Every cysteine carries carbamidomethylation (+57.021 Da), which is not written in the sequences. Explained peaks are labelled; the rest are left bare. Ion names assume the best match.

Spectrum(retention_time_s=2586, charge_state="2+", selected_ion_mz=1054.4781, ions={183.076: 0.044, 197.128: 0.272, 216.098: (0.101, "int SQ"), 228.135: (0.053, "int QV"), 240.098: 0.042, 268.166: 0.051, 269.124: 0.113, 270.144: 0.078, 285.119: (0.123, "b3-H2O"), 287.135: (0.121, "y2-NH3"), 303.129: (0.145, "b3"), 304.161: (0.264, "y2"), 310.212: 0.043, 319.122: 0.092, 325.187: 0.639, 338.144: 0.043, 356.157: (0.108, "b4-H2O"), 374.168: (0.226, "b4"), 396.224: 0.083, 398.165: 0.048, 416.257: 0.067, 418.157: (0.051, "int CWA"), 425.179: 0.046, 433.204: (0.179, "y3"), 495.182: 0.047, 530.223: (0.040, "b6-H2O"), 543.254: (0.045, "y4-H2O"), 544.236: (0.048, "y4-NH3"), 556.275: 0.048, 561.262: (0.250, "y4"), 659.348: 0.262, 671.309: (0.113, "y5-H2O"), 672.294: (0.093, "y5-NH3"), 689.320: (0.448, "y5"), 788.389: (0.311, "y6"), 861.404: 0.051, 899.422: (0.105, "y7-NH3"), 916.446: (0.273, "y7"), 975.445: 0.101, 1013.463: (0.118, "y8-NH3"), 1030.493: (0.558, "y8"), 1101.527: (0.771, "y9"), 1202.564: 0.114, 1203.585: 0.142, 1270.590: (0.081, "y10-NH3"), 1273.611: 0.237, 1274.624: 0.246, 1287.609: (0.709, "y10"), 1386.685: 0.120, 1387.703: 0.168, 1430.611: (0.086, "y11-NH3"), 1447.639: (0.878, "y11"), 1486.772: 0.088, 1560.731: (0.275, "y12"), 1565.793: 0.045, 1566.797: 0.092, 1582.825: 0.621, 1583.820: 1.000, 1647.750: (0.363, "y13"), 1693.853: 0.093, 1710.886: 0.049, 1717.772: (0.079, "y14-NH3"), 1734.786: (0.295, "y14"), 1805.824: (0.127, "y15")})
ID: SSQASSLCWANQVQQEER
Probability correct: 0.99
Competing matches: none found
Monoisotopic mass: 2106.9389 Da; Precursor mass error: +1.3 ppm; Matched intensity: 59%; Protein match: Uncharacterized protein (LMXM_15_0590, E9AQ56); Organism: Leishmania mexicana; Residues the ladder does not order: S1-Q3, E17-R18
Looks chimeric with: KAPVQPVLANINSDNELQR/2 at m/z 1053.57, with 659.348 y5 | 861.404 y7 | 975.445 y8 | 1273.611 y11 | 1582.825 y14 | 1710.886 y15

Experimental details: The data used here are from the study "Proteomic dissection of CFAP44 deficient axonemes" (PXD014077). Biological source: Leishmania mexicana MHOM/GT/2001/U1103. Conditions of this sample: strain: MHOM/GT/2001/U1103 Cas9 T7; material: flagellar skeletons (axonemes) of promastigotes; genotype: parental (Cas9 T7); extract: detergent- and salt-insoluble flagellar skeleton fraction. Digestion: trypsin. Instrument: Q Exactive, HCD.